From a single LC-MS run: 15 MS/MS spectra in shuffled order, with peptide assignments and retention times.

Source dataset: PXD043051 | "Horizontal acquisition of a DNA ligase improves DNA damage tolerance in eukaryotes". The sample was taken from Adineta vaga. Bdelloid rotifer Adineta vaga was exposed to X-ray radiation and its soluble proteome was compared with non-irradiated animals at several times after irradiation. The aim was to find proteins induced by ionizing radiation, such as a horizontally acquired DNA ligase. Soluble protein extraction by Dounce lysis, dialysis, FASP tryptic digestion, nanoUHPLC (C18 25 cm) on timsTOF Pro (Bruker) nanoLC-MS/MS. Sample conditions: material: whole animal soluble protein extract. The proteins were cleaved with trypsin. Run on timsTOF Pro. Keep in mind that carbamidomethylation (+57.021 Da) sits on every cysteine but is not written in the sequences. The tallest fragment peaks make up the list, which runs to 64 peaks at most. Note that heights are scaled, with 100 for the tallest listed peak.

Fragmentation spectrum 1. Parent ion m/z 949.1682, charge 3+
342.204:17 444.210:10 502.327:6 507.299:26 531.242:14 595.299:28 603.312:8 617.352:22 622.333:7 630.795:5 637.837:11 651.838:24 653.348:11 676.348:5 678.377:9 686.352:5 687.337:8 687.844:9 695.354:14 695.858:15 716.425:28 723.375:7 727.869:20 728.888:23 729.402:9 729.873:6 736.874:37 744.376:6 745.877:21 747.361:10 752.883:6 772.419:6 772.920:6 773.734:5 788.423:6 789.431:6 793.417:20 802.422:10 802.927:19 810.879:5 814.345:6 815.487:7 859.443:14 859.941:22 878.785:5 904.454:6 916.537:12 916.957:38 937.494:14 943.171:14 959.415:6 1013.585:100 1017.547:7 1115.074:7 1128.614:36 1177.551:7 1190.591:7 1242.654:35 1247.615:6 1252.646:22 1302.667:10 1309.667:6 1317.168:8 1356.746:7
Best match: IVEPDVHNLGDISTLNDPSVVEELIK (prob. 0.99)
Ions assigned: 342.204 is b3; 444.210 is b8-NH3++; 502.327 is y4; 507.299 is y9++; 595.299 is b11++; 651.838 is b12++; 653.348 is b6; 678.377 is y12++; 686.352 is b13-H2O++; 695.354 is b13++; 695.858 is b13++ M+1; 728.888 is y13++; 736.874 is b14-H2O++; 745.877 is b14++; 772.419 is y14++; 772.920 is y14++ M+1; 793.417 is b15-H2O++; 802.422 is b15++; 802.927 is b15++ M+1; 859.443 is b16++; 859.941 is b16++ M+1; 904.454 is b8; 916.537 is y8; 916.957 is b17++; 943.171 is precursor-H2O+++; 1013.585 is y9; 1017.547 is b9; 1128.614 is y10; 1242.654 is y11; 1252.646 is y23++; 1302.667 is b12; 1317.168 is y24++
Eluted at 86.5 min

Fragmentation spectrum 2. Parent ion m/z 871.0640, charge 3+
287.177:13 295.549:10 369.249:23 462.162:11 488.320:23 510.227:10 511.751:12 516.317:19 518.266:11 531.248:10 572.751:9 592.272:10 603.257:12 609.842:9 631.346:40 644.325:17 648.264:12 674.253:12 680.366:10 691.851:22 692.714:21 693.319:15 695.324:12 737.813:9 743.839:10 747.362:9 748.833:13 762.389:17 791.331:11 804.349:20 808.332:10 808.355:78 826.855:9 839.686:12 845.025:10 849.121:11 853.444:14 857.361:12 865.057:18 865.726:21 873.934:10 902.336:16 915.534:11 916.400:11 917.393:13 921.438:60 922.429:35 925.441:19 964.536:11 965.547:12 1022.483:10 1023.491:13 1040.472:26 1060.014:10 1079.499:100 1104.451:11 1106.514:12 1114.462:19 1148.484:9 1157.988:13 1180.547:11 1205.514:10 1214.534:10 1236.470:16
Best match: LALAFDMYDYNNTGTIDTNEMAK (prob. 0.99)
Ions assigned: 369.249 is b4; 488.320 is a5; 511.751 is y9++; 516.317 is b5; 531.248 is y10-H2O++; 592.272 is y5; 631.346 is b6; 693.319 is y6; 762.389 is b7; 791.331 is y7-NH3; 808.355 is y7; 865.057 is precursor-H2O+++; 916.400 is y16-H2O++; 921.438 is y8; 925.441 is b8; 1022.483 is y9; 1023.491 is y9 M+1; 1040.472 is b9; 1079.499 is y10; 1148.484 is y20-H2O++; 1180.547 is y11; 1205.514 is y21-NH3++
Eluted at 81.8 min

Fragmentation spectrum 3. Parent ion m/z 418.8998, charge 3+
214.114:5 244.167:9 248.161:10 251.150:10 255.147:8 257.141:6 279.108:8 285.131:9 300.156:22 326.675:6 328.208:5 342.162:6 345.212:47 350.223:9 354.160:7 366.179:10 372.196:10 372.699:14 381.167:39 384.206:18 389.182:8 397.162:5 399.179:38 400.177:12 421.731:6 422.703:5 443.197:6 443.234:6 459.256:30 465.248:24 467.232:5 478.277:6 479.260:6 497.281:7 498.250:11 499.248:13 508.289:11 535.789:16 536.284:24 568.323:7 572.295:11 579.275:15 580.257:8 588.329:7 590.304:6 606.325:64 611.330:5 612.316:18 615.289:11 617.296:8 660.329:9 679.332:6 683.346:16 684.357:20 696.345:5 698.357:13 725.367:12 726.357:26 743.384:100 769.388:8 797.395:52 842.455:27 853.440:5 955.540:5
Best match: LADIVHFNPTK (prob. 0.99)
Ions assigned: 248.161 is y2; 300.156 is b3; 345.212 is y3; 372.196 is y6++; 384.206 is int VHF; 399.179 is int HFN; 421.731 is y7++; 459.256 is y4; 465.248 is int DIVH; 478.277 is y8++; 498.250 is int VHFN; 535.789 is y9++; 606.325 is y5; 725.367 is y6-H2O; 726.357 is y6-NH3; 743.384 is y6; 842.455 is y7; 955.540 is y8
Eluted at 42.5 min

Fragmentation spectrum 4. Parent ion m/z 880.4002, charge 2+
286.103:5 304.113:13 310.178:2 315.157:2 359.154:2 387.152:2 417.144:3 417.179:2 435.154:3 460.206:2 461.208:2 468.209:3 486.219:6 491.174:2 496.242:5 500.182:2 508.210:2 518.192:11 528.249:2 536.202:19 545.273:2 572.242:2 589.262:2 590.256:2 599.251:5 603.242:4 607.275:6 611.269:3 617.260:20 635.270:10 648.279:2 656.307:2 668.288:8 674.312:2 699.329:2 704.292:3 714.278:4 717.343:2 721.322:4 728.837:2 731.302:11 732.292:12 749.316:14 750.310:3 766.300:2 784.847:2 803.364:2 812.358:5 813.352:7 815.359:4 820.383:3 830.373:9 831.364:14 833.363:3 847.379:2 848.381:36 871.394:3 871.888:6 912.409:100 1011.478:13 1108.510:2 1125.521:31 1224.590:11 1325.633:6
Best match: SSEMTVNVPFGDGEYK (prob. 0.99)
Ions assigned: 286.103 is b3-H2O; 304.113 is b3; 310.178 is y2; 417.144 is b4-H2O; 417.179 is int PFGD; 435.154 is b4; 461.208 is int EMTV; 496.242 is y4; 508.210 is a5; 518.192 is b5-H2O; 536.202 is b5; 603.242 is int PFGDGE; 607.275 is a6; 611.269 is y5; 617.260 is b6-H2O; 635.270 is b6; 668.288 is y6; 721.322 is a7; 728.837 is y13++; 731.302 is b7-H2O; 732.292 is b7-NH3; 749.316 is b7; 784.847 is y14-NH3++; 815.359 is y7; 820.383 is a8; 830.373 is b8-H2O; 848.381 is b8; 871.394 is precursor-H2O++; 871.888 is precursor-NH3++; 912.409 is y8; 1011.478 is y9; 1125.521 is y10; 1224.590 is y11; 1325.633 is y12
Eluted at 59.0 min

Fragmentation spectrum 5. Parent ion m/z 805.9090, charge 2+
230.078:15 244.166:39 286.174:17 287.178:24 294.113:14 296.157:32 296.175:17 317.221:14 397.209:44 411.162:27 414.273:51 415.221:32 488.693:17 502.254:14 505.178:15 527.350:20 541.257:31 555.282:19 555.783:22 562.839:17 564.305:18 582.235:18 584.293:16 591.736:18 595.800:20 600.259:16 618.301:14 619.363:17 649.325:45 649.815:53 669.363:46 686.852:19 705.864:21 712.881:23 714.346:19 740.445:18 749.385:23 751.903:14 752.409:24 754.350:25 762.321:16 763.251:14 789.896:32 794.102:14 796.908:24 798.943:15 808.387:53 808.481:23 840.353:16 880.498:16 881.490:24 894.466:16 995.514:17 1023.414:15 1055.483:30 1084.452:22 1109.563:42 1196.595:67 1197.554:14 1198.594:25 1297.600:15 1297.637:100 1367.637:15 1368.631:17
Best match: [+42.0106]-ASITSGGDSEHLGIPK (prob. 0.99)
Ions assigned: 230.078 is int GGD; 244.166 is y2; 286.174 is a3; 296.157 is b3-H2O; 397.209 is b4-H2O; 414.273 is y4; 415.221 is b4; 502.254 is b5; 527.350 is y5; 541.257 is b6-H2O; 555.282 is y11++; 555.783 is y11++ M+1; 649.325 is y13++; 705.864 is y14++; 749.385 is y15++; 796.908 is precursor-H2O++; 880.498 is y8; 995.514 is y9; 1084.452 is b11; 1109.563 is y11; 1196.595 is y12; 1197.554 is b12; 1297.637 is y13; 1367.637 is b14; 1368.631 is b14 M+1
Eluted at 49.2 min

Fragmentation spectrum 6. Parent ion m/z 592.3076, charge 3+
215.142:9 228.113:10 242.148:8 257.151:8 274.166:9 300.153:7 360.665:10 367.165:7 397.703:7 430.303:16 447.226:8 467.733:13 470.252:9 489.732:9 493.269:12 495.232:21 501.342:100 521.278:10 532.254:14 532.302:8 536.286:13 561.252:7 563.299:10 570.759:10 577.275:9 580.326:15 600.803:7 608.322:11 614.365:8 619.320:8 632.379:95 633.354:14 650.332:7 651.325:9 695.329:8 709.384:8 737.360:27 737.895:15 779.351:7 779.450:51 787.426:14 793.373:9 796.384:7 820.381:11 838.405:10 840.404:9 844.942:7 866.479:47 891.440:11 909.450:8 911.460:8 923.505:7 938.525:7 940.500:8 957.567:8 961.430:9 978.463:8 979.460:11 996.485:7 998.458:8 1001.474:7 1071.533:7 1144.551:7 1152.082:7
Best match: SNVGHLETASFMAGLLK (prob. 0.99)
Ions assigned: 360.665 is b7-NH3++; 430.303 is y4; 489.732 is b10-H2O++; 495.232 is b5; 501.342 is y5; 563.299 is y16+++; 580.326 is a6; 608.322 is b6; 632.379 is y6; 709.384 is y13++; 737.360 is b7; 737.895 is y14++; 779.450 is y7; 787.426 is y15++; 820.381 is b8-H2O; 838.405 is b8; 866.479 is y8; 891.440 is b9-H2O; 909.450 is b9; 978.463 is b10-H2O; 979.460 is b10-NH3; 996.485 is b10
Eluted at 68.1 min

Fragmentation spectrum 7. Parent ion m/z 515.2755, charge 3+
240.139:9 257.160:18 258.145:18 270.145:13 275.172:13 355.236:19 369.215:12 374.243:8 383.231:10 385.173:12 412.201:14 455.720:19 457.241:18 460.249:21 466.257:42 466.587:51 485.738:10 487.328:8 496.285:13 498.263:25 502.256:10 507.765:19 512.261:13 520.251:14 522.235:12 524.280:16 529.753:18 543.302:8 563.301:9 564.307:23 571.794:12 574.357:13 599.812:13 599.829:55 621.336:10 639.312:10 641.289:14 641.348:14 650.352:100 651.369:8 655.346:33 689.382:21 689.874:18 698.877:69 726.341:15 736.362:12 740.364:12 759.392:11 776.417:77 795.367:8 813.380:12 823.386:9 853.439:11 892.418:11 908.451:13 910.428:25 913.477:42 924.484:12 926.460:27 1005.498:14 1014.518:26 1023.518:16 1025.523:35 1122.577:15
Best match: FPTAITHSDSLVQK (prob. 0.99)
Ions assigned: 257.160 is y2-H2O; 258.145 is y2-NH3; 270.145 is int PTA; 275.172 is y2; 374.243 is y3; 383.231 is int PTAI; 457.241 is y8++; 466.257 is y13+++; 466.587 is y13+++ M+1; 485.738 is b9++; 487.328 is y4; 507.765 is y9++; 520.251 is b10-H2O++; 564.307 is y10++; 574.357 is y5; 599.829 is y11++; 621.336 is int PTAITH; 641.348 is y12-H2O++; 650.352 is y12++; 689.382 is y6; 689.874 is y13-H2O++; 698.877 is y13++; 759.392 is y7-NH3; 776.417 is y7; 913.477 is y8; 1014.518 is y9
Eluted at 38.1 min

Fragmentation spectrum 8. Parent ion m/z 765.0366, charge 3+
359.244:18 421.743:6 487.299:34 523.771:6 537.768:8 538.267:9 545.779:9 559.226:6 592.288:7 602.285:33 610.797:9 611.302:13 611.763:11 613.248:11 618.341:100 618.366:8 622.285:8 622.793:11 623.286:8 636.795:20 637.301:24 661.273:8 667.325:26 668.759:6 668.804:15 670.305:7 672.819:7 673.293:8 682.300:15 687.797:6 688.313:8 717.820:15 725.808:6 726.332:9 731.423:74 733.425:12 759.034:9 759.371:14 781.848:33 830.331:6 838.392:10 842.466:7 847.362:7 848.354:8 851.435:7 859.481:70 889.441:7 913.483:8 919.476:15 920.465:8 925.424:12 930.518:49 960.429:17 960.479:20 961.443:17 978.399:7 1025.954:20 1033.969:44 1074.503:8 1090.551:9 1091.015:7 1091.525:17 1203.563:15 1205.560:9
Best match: LLFACHFANECAQLMQLAR (prob. 0.99)
Ions assigned: 359.244 is y3; 487.299 is y4; 537.768 is b9++; 538.267 is b9++ M+1; 545.779 is y9++; 602.285 is b10++; 618.341 is y5; 667.325 is y11++; 673.293 is b11-H2O++; 682.300 is b11++; 717.820 is b12++; 731.423 is y6; 759.034 is precursor-H2O+++; 759.371 is precursor-NH3+++; 781.848 is b13++; 838.392 is b14++; 859.481 is y7; 889.441 is b7; 930.518 is y8; 960.429 is y16++; 960.479 is b8; 1033.969 is y17++; 1090.551 is y9; 1203.563 is b10
Eluted at 76.6 min

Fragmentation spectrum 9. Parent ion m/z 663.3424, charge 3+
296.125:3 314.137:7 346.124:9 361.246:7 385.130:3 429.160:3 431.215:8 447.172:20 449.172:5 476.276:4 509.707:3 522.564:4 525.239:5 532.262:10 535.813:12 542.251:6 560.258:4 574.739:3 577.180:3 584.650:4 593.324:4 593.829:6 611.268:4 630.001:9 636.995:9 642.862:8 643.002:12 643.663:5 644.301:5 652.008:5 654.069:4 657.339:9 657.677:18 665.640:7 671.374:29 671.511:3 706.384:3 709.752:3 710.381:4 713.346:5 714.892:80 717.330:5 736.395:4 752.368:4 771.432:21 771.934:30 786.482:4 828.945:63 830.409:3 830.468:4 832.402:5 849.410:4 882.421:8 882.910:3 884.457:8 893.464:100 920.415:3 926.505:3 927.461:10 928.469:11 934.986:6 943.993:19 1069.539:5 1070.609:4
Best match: TTEDISGVDERPLVDLTK (prob. 0.99)
Ions assigned: 314.137 is b3-H2O; 346.124 is int TED; 361.246 is y3; 429.160 is b4-H2O; 447.172 is b4; 476.276 is y4; 532.262 is a5; 535.813 is y9++; 542.251 is b5-H2O; 560.258 is b5; 593.324 is y10++; 642.862 is y11++; 657.339 is precursor-H2O+++; 657.677 is precursor-NH3+++; 671.374 is y12++; 706.384 is y13-NH3++; 714.892 is y13++; 771.432 is y14++; 771.934 is y14++ M+1; 828.945 is y15++; 884.457 is y16-H2O++; 893.464 is y16++; 934.986 is y17-H2O++; 943.993 is y17++; 1070.609 is y9
Eluted at 56.8 min

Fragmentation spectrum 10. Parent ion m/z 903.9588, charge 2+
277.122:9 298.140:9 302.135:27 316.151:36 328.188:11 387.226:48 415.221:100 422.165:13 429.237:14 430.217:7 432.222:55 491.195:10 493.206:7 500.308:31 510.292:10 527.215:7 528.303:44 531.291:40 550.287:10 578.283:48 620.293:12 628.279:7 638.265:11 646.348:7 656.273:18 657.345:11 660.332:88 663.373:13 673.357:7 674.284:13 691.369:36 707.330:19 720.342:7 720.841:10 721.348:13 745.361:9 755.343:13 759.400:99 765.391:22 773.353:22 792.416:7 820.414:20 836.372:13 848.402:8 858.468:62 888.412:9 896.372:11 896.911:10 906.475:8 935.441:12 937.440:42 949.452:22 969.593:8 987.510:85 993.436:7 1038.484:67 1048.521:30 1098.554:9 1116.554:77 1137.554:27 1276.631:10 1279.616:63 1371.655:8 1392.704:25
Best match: ISDVLYEEVVEVQER (prob. 0.99)
Ions assigned: 298.140 is b3-H2O; 302.135 is int SDV; 316.151 is b3; 328.188 is int DVL; 387.226 is a4; 415.221 is b4; 432.222 is y3; 500.308 is a5; 510.292 is b5-H2O; 528.303 is b5; 531.291 is y4; 660.332 is y5; 663.373 is a6; 673.357 is b6-H2O; 691.369 is b6; 759.400 is y6; 792.416 is a7; 820.414 is b7; 858.468 is y7; 949.452 is b8; 987.510 is y8; 1048.521 is b9; 1116.554 is y9; 1276.631 is b11; 1279.616 is y10; 1392.704 is y11
Eluted at 72.7 min

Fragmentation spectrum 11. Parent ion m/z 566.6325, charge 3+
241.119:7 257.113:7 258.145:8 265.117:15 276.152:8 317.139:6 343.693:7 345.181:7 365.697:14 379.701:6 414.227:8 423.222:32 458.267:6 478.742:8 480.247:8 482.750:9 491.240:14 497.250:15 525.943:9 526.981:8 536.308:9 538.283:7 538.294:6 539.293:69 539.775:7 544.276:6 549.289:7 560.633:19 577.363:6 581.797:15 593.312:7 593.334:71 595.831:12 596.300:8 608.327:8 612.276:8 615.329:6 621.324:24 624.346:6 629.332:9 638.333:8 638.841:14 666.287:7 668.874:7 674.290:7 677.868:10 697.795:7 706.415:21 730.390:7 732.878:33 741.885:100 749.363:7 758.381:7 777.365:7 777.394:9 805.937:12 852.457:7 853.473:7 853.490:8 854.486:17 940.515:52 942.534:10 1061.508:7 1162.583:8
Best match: SKEYIHSFIGLFEK (prob. 0.99)
Ions assigned: 258.145 is y2-H2O; 276.152 is y2; 345.181 is b3; 379.701 is b6++; 423.222 is y3; 536.308 is y4; 539.293 is y9++; 544.276 is b9-H2O++; 560.633 is precursor-H2O+++; 581.797 is b10++; 593.334 is y5; 595.831 is y10++; 621.324 is b5; 629.332 is b11-H2O++; 638.333 is b11++; 706.415 is y6; 730.390 is a6; 732.878 is y12-H2O++; 741.885 is y12++; 758.381 is b6; 805.937 is y13++; 853.490 is y7; 940.515 is y8; 1162.583 is b10
Eluted at 62.4 min

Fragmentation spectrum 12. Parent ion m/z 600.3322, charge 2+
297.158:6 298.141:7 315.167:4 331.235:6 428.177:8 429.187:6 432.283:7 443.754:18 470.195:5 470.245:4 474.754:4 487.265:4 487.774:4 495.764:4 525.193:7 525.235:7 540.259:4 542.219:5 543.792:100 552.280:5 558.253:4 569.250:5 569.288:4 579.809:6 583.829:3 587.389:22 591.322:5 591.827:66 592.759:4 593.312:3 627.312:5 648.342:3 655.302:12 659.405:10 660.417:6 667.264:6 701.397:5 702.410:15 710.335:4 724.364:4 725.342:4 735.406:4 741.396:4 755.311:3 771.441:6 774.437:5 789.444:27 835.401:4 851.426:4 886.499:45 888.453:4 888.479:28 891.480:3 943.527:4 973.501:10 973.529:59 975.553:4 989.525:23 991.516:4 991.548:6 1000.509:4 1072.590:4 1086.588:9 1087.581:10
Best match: LPTNDNITLAK (prob. 0.99)
Ions assigned: 331.235 is y3; 428.177 is int PTND; 432.283 is y4; 542.219 is int PTNDN; 543.792 is y10++; 591.827 is precursor-NH3++; 627.312 is a6; 655.302 is b6; 659.405 is y6; 774.437 is y7; 851.426 is b8-H2O; 888.479 is y8; 989.525 is y9; 1086.588 is y10
Eluted at 36.1 min

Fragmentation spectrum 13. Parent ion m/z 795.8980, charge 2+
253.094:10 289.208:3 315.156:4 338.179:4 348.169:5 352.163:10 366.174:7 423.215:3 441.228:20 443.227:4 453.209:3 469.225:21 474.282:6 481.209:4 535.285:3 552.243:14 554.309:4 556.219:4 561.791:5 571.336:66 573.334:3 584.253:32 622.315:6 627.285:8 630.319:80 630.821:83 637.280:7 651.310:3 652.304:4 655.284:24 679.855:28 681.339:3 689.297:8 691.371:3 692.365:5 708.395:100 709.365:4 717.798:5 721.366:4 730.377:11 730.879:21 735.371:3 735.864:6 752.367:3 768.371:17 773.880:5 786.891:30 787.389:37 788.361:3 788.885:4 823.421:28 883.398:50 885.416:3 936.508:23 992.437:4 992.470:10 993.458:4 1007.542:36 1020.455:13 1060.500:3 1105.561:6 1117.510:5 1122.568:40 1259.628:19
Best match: MTVHDALDHPWLR (prob. 0.99)
Ions assigned: 253.094 is int HD; 352.163 is int VHD; 441.228 is a4; 453.209 is int TVHD; 469.225 is b4; 474.282 is y3; 554.309 is y4-NH3; 561.791 is y9++; 571.336 is y4; 584.253 is b5; 630.319 is y10++; 630.821 is y10++ M+1; 637.280 is b6-H2O; 652.304 is b11++; 655.284 is b6; 679.855 is y11++; 691.371 is y5-NH3; 708.395 is y5; 721.366 is y12-H2O++; 730.377 is y12++; 768.371 is b7; 786.891 is precursor-H2O++; 787.389 is precursor-NH3++; 823.421 is y6; 883.398 is b8; 936.508 is y7; 1007.542 is y8; 1020.455 is b9; 1117.510 is b10; 1122.568 is y9; 1259.628 is y10
Eluted at 51.3 min

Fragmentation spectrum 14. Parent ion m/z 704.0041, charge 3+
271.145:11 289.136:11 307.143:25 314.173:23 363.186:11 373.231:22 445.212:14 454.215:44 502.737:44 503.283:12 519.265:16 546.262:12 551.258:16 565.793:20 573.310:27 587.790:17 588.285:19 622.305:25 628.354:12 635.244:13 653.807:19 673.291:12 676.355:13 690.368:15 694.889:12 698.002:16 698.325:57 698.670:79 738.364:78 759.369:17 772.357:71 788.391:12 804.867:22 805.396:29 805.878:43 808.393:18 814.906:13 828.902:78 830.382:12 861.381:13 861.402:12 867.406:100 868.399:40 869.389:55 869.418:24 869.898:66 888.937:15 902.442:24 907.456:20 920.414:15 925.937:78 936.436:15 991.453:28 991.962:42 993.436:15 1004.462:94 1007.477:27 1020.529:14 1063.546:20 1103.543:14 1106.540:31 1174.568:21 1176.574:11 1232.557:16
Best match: KMLEAMTMAVHEGNIFCK (prob. 0.99)
Ions assigned: 289.136 is y2-H2O; 307.143 is y2; 314.173 is int LEA; 373.231 is b3; 445.212 is int MLEA; 454.215 is y3; 502.737 is y8++; 573.310 is b5; 587.790 is y10++; 622.305 is b11++; 698.002 is precursor-H2O+++; 698.325 is precursor-NH3+++; 738.364 is y6; 772.357 is b14++; 804.867 is y14++; 805.396 is b7; 828.902 is b15++; 867.406 is y7; 869.389 is y15++; 869.898 is y15++ M+1; 902.442 is b16++; 925.937 is y16++; 936.436 is b8; 991.453 is y17++; 991.962 is y17++ M+1; 1004.462 is y8; 1007.477 is b9; 1103.543 is y9; 1106.540 is b10; 1174.568 is y10
Eluted at 59.8 min

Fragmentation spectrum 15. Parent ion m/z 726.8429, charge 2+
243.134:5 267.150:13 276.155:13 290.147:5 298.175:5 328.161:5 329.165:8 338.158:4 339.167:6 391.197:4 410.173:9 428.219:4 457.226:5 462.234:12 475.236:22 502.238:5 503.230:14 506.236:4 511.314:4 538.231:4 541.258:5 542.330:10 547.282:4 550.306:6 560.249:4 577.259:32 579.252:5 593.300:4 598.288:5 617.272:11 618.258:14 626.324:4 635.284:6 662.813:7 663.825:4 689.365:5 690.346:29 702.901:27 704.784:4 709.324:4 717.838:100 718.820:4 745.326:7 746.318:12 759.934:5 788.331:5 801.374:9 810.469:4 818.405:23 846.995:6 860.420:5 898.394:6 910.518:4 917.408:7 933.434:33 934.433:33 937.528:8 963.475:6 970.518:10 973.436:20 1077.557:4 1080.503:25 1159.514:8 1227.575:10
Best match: QPFFDQIDWEK (prob. 0.99)
Ions assigned: 276.155 is y2; 410.173 is int FFD; 462.234 is y3; 502.238 is b4-H2O; 503.230 is b4-NH3; 538.231 is int FFDQ; 577.259 is y4; 617.272 is b5-H2O; 618.258 is b5-NH3; 635.284 is b5; 662.813 is y10++; 690.346 is y5; 717.838 is precursor-H2O++; 745.326 is b6-H2O; 746.318 is b6-NH3; 801.374 is y6-NH3; 818.405 is y6; 933.434 is y7; 934.433 is y7 M+1; 973.436 is b8-H2O; 1080.503 is y8; 1159.514 is b9-H2O; 1227.575 is y9
Eluted at 70.5 min